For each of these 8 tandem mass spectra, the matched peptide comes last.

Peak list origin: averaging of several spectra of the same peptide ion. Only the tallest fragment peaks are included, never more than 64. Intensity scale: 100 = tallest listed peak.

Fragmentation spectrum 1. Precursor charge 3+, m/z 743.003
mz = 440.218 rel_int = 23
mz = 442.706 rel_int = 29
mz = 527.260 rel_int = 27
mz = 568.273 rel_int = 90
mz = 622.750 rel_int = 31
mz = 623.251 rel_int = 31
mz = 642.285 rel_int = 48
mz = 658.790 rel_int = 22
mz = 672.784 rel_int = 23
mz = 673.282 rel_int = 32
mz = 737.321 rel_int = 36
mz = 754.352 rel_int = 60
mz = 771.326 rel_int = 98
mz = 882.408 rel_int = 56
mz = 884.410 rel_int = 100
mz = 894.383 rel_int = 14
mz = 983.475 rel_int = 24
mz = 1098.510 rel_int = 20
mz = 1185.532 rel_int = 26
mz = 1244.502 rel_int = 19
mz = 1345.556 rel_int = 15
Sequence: RAPDGAWQC[Carbamidomethyl]SDVLEDTHNR 99%
Share of listed intensity explained: 90% | Backbone bonds with an ion: 11 of 18
Assignments:
mz,ion
884.410,y7
771.326,y6
568.273,b6
754.352,b7
882.408,b8
642.285,y5
673.282,y11++
623.251,b11++ M+1
622.750,b11++
442.706,y7++
527.260,y4
1185.532,y10
983.475,y8
440.218,b4
1098.510,y9
1244.502,b11
1345.556,y11
894.383,y15++

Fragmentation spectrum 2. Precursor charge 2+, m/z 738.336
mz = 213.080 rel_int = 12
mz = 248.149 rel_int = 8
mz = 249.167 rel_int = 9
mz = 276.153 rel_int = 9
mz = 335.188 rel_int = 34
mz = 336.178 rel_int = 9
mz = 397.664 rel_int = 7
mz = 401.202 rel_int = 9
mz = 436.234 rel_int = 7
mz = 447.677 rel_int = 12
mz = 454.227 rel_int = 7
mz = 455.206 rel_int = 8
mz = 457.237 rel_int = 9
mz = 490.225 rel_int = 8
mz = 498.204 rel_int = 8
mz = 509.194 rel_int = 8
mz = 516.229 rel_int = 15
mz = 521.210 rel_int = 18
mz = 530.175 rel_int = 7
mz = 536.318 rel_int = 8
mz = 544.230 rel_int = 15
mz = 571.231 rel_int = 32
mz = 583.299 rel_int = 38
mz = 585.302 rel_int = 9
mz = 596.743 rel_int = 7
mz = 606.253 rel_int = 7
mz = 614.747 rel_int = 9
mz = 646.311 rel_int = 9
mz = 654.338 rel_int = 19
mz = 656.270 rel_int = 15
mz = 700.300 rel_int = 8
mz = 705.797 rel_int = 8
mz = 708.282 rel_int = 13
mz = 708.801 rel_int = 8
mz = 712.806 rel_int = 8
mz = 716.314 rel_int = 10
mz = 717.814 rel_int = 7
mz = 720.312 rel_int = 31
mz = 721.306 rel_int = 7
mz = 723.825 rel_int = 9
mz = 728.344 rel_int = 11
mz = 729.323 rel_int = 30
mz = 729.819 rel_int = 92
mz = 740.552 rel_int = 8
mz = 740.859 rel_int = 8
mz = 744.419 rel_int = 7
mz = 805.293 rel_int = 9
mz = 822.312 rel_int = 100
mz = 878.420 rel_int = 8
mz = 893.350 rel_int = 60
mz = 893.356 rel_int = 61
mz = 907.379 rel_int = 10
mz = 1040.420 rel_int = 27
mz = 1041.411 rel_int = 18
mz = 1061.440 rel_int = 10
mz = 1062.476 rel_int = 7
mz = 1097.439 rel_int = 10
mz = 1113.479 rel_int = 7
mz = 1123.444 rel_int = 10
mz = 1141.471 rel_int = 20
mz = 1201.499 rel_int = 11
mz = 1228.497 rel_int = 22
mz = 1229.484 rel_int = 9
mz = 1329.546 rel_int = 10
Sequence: REEEYDAFTSTK 99%
Share of listed intensity explained: 57% | Backbone bonds with an ion: 7 of 11
Assignments:
mz,ion
822.312,b6
729.819,prec-NH3++
893.356,b7
583.299,y5
335.188,y3
571.231,b9++
729.323,prec-H2O++
1040.420,b8
1228.497,b10
1141.471,b9
654.338,y6
1041.411,b8 M+1
656.270,b11-H2O++
544.230,b4
516.229,a4
1329.546,b11
1123.444,b9-H2O
614.747,b10++
805.293,b6-NH3
1229.484,b10 M+1
436.234,y4
1113.479,a9

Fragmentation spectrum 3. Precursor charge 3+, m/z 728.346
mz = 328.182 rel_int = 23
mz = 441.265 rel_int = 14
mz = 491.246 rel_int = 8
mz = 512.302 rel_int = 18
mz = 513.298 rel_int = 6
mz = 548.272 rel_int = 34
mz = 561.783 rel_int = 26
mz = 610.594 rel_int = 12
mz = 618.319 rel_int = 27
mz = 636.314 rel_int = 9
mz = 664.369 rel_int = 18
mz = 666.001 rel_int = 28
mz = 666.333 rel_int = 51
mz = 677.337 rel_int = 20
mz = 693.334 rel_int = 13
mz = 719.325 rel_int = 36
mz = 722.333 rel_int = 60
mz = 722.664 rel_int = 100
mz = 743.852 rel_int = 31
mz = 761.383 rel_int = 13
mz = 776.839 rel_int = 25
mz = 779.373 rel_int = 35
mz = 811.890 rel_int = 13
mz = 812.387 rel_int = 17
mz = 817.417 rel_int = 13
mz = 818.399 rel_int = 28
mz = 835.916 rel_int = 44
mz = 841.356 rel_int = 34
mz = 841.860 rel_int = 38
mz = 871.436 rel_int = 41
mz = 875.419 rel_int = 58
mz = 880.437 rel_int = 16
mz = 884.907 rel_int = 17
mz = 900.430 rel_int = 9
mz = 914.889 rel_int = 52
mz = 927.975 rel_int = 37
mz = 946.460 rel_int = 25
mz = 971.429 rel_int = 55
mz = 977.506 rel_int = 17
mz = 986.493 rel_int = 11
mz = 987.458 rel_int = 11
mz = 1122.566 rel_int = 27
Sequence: QIIFEDPEHSSAYC[Carbamidomethyl]LAFR 90%
Share of listed intensity explained: 40% | Backbone bonds with an ion: 8 of 17
Assignments:
mz,ion
722.664,prec-NH3+++
722.333,prec-H2O+++
971.429,y16++
914.889,y15++
666.333,y5
841.860,y14++ M+1
719.325,y12++
841.356,y14++
776.839,y13++
987.458,y8
900.430,y7

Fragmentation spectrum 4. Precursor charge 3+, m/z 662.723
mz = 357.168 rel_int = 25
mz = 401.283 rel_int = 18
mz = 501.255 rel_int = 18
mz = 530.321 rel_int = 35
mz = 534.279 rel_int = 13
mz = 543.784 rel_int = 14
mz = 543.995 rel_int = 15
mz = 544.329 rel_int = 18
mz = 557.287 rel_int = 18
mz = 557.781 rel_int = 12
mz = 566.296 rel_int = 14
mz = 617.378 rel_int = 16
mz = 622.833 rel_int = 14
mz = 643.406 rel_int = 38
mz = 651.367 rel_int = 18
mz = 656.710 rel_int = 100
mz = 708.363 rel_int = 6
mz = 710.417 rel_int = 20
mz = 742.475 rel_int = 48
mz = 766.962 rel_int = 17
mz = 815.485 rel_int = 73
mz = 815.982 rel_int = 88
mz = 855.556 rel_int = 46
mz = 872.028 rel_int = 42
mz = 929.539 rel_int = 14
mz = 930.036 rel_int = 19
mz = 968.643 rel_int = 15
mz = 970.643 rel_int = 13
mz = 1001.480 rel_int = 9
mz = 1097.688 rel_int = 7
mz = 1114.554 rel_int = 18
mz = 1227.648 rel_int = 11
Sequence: QDLPLWHQILVLEILR 99%
Share of listed intensity explained: 91% | Backbone bonds with an ion: 12 of 15
Assignments:
mz,ion
656.710,prec-H2O+++
815.982,y13++ M+1
815.485,y13++
742.475,y6
855.556,y7
872.028,y14++
643.406,y5
530.321,y4
357.168,b3
710.417,y11++
930.036,y15++ M+1
1114.554,b9-NH3
544.329,y13+++ M+1
557.287,b9-H2O++
401.283,y3
766.962,y12++
617.378,y10++
543.995,y13+++
968.643,y8
622.833,b10++
566.296,b9++
929.539,y15++
534.279,internal-PLWH
557.781,b9-NH3++
1227.648,b10-NH3
1001.480,b8-NH3

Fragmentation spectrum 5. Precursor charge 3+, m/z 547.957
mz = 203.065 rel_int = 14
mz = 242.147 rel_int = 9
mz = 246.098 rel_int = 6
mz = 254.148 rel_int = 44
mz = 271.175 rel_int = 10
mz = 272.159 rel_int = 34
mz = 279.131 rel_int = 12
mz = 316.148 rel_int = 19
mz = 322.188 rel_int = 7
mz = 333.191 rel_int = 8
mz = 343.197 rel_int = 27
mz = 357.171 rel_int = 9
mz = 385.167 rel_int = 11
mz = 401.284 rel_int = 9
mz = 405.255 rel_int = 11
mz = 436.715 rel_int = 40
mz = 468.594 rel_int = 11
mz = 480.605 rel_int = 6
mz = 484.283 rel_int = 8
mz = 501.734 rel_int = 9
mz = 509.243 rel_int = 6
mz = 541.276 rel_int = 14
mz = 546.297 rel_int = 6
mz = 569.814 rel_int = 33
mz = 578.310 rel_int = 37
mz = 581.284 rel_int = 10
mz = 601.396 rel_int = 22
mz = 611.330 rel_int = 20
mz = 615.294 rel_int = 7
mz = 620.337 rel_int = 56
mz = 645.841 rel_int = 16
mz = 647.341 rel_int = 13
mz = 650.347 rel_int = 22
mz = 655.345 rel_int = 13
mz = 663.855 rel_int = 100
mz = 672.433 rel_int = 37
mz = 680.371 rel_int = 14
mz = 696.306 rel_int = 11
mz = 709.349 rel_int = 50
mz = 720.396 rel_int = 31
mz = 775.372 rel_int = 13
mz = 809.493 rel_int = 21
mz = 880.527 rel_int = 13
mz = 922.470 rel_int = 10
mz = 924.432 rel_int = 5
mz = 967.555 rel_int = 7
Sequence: SDLSTGNSAHASLLLR 99%
Share of listed intensity explained: 58% | Backbone bonds with an ion: 10 of 15
Assignments:
mz,ion
663.855,y13++
620.337,y12++
254.148,internal-ASL-H2O
672.433,y6
272.159,internal-ASL
569.814,y11++
720.396,y14++
601.396,y5
809.493,y7
611.330,y12-H2O++
316.148,b3
203.065,b2
880.527,y8
655.345,y13-NH3++
405.255,y7++
385.167,b4-H2O
271.175,y2-NH3
401.284,y3
484.283,y9++
967.555,y9
480.605,y14+++

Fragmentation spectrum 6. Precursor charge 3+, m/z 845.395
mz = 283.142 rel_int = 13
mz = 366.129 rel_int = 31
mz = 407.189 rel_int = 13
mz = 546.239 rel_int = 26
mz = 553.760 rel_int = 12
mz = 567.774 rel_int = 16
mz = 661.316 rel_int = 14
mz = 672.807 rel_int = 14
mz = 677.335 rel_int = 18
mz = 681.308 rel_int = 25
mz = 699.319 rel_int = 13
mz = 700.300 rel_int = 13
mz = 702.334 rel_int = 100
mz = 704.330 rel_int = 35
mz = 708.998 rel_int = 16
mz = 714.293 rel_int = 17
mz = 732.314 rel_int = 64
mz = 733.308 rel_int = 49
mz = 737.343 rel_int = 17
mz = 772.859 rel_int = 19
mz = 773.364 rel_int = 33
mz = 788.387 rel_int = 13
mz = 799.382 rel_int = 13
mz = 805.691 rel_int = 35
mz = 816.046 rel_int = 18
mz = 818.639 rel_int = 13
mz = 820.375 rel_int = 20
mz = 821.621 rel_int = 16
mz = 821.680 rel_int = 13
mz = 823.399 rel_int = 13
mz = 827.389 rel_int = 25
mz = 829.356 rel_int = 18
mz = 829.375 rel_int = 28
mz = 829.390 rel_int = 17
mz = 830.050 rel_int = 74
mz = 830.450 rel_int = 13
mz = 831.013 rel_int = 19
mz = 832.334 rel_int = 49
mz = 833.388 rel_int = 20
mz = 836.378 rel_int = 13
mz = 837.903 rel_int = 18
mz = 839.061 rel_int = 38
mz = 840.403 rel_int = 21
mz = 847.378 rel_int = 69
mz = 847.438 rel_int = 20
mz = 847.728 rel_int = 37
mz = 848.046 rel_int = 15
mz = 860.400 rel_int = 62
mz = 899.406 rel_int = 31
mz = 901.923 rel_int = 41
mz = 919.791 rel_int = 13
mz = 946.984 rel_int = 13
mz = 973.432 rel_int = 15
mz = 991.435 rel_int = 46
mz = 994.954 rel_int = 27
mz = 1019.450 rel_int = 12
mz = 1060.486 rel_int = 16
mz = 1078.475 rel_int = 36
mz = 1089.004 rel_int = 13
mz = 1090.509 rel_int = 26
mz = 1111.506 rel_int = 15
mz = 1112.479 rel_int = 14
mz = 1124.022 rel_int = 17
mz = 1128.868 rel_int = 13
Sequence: SSELEWLPEGSQLSMSAPAQSGDK 90%
Share of listed intensity explained: 34% | Backbone bonds with an ion: 7 of 23
Assignments:
mz,ion
702.334,y7
732.314,b6
860.400,y9
733.308,b6 M+1
991.435,y10
901.923,y18++
1078.475,y11
773.364,y8
994.954,y19++
546.239,b5
827.389,b7-H2O
714.293,b6-H2O
973.432,y10-H2O
836.378,y17-H2O++

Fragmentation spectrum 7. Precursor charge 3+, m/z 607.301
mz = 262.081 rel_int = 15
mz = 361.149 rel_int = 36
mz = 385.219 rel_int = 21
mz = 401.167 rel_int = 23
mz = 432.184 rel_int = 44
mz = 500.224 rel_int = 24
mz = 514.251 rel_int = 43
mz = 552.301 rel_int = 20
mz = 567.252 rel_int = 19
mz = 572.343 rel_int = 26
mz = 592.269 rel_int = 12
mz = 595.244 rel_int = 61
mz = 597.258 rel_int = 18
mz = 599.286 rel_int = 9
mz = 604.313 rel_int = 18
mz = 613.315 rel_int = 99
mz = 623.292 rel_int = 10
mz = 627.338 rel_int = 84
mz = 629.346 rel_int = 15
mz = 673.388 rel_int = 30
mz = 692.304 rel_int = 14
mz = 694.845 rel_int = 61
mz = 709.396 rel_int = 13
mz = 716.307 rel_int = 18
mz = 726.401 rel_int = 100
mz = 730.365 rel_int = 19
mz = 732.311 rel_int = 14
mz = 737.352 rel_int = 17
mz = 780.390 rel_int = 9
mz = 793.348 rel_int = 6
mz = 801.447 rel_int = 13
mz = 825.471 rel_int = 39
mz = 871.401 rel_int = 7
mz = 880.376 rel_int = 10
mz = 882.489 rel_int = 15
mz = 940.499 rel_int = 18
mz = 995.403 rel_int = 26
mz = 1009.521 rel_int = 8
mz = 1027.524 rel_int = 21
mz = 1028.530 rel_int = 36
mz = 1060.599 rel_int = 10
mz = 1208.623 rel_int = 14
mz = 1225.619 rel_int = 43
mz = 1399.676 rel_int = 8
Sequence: TC[Carbamidomethyl]VAYPTSDVVIETHK 99%
Share of listed intensity explained: 74% | Backbone bonds with an ion: 12 of 15
Assignments:
mz,ion
726.401,y6
613.315,y11++
627.338,y5
595.244,b5
694.845,y12++
432.184,b4
1225.619,y11
514.251,y4
825.471,y7
361.149,b3
995.403,b9
500.224,internal-PTSDV
401.167,internal-PTSD
1027.524,y9
385.219,y3
567.252,a5
730.365,y13++
940.499,y8
604.313,y11-H2O++
262.081,b2
692.304,b6
880.376,b8
599.286,internal-PTSDVV
1009.521,y9-H2O
793.348,b7

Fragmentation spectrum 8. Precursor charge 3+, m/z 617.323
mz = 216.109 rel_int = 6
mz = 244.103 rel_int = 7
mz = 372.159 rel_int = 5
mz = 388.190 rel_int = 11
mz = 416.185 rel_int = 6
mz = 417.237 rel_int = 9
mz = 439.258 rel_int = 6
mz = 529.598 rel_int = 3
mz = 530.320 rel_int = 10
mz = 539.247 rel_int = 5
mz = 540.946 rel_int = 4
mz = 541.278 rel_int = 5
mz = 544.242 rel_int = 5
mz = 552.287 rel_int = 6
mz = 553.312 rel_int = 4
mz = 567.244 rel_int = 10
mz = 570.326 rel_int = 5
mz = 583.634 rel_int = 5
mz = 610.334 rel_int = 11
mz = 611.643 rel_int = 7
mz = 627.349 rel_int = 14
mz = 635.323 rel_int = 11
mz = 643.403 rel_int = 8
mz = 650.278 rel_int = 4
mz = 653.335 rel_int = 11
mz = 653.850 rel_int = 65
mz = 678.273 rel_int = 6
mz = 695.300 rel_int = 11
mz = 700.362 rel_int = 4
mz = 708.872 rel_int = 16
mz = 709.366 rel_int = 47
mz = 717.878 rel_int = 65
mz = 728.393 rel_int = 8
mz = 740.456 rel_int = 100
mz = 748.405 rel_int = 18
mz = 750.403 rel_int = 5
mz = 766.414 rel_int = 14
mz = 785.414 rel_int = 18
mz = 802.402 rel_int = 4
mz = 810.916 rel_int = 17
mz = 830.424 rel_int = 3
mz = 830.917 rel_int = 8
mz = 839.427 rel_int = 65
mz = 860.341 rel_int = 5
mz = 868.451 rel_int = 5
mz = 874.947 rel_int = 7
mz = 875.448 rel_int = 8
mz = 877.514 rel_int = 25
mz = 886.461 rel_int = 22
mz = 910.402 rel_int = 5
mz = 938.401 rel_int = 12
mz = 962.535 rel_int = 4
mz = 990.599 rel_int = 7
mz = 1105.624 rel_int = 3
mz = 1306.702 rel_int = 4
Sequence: TAGWQSNDLHPLIIER 99%
Share of listed intensity explained: 73% | Backbone bonds with an ion: 13 of 15
Assignments:
mz,ion
740.456,y6
717.878,y12++
839.427,y14++
653.850,y11++
709.366,y12-NH3++
877.514,y7
810.916,y13++
708.872,y12-H2O++
610.334,y10++
388.190,a4
530.320,y4
417.237,y3
830.917,y14-NH3++
643.403,y5
875.448,y15++ M+1
990.599,y8
611.643,prec-NH3+++
244.103,internal-GW
874.947,y15++
439.258,y7++
216.109,internal-GW-CO
416.185,b4
583.634,y15+++
372.159,internal-GWQ
544.242,b5
541.278,y13+++ M+1
860.341,b8
802.402,y13-NH3++
1306.702,y11
540.946,y13+++
553.312,y9++
830.424,y14-H2O++
1105.624,y9

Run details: organism=Zea mays. Peptides were fragmented with CID.